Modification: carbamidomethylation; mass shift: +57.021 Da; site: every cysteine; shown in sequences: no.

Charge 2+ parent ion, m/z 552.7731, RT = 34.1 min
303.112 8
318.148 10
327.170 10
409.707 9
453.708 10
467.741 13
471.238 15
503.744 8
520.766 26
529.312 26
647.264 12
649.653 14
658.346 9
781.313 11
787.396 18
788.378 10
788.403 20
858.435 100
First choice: VM(ox)AEEGLSPR [good]
Modified residues: oxidation on M2 | Calculated monoisotopic mass: 1103.5281 Da | Intensity explained: 49% | Bond coverage: 4 of 9 | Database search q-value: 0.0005 | Residues the ladder does not order: V1-M2, G6-R10
Annotation:
318.148 b3
529.312 y5
658.346 y6
787.396 y7
858.435 y8

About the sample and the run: The digest was prepared with trypsin. Instrument for these spectra: timsTOF HT.